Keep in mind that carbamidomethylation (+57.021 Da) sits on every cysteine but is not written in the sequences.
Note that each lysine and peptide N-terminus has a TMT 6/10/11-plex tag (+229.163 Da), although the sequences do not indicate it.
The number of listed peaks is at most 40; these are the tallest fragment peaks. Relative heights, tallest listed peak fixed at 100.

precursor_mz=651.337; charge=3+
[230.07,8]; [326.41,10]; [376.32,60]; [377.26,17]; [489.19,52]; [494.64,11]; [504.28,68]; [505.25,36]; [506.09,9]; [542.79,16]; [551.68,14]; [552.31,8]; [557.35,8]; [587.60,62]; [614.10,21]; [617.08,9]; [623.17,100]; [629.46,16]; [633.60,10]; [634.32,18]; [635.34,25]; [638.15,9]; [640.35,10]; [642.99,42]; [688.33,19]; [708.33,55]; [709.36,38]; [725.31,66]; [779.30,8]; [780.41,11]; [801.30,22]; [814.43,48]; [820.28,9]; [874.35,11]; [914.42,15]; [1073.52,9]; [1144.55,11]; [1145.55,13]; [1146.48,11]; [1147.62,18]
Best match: DCPSGQLDAAGFQK, confident
Matched intensity: 51%
Bonds covered: 8 of 13
Stretches of unproven order: D1-Q6
Identified fragments:
[230.07,8] (unassigned); [326.41,10] (y3(2+)); [376.32,60] (y1); [377.26,17] (y1 isotope); [489.19,52] (unassigned); [494.64,11] (b7(2+)); [504.28,68] (y2); [505.25,36] (unassigned); [506.09,9] (unassigned); [542.79,16] (b8-H2O(2+)); [551.68,14] (b8(2+)); [552.31,8] (unassigned); [557.35,8] (unassigned); [587.60,62] (b9(2+)); [614.10,21] (unassigned); [617.08,9] (unassigned); [623.17,100] (b10(2+)); [629.46,16] (unassigned); [633.60,10] (unassigned); [634.32,18] (y3-NH3); [635.34,25] (unassigned); [638.15,9] (unassigned); [640.35,10] (unassigned); [642.99,42] (unassigned); [688.33,19] (unassigned); [708.33,55] (y4); [709.36,38] (unassigned); [725.31,66] (b12(2+)); [779.30,8] (y5); [780.41,11] (unassigned); [801.30,22] (unassigned); [814.43,48] (unassigned); [820.28,9] (unassigned); [874.35,11] (b6); [914.42,15] (unassigned); [1073.52,9] (unassigned); [1144.55,11] (unassigned); [1145.55,13] (unassigned); [1146.48,11] (unassigned); [1147.62,18] (unassigned)

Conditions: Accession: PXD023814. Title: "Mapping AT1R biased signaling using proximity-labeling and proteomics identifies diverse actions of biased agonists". Sample from Homo sapiens. The sample: material: cells (streptavidin-enriched proximity-labeled proteins); genotype: doxycycline-inducible AT1R-APEX overexpression; extract: biotin-streptavidin enrichment; method: TMT multiplexed labeling, Orbitrap. The peptides come from proteins digested with trypsin. Fragmentation mode: CID. MS2 resolution: low (0.5 m/z tolerance).